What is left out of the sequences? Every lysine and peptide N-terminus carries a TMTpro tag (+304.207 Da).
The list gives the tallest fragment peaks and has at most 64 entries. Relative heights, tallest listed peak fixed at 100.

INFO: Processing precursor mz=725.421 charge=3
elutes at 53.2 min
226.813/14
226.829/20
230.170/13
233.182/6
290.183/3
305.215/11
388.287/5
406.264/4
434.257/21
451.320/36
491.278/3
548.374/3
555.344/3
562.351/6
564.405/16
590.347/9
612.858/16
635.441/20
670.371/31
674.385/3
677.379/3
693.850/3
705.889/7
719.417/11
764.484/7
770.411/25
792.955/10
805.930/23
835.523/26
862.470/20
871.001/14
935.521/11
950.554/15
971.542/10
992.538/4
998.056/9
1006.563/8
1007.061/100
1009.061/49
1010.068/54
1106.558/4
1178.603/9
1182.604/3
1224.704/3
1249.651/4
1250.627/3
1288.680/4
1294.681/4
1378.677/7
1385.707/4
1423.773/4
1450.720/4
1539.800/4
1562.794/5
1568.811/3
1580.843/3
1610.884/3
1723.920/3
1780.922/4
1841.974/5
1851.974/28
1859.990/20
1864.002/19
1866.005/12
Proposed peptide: EGVSKDDAEALK
Reliability: secure, 99%
PTMs: only the fixed ones; Formula: C76[13C]21H163N17[15N]6O31; Theoretical neutral mass: 2173.2412 Da; Matched intensity: 42%; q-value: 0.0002; Stretches of unproven order: none
Matched peaks: 305.22 [tag ion]; 406.26 [a(1)]; 434.26 [b(1)]; 451.32 [y(1)]; 491.28 [b(2)]; 555.34 [b(5) 2+]; 562.35 [a(3)]; 564.41 [y(2)]; 590.35 [b(3)]; 612.86 [b(6) 2+]; 635.44 [y(3)]; 670.37 [b(7) 2+]; 677.38 [b(4)]; 705.89 [b(8) 2+]; 719.42 [p-H2O 3+]; 764.48 [y(4)]; 770.41 [b(9) 2+]; 792.96 [y(9) 2+]; 805.93 [b(10) 2+]; 835.52 [y(5)]; 862.47 [b(11) 2+]; 871.00 [y(11) 2+]; 950.55 [y(6)]; 1224.70 [b(6)]; 1723.92 [b(11)]

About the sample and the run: The enzyme used for digestion was trypsin. Analysis was carried out on Orbitrap Fusion Lumos.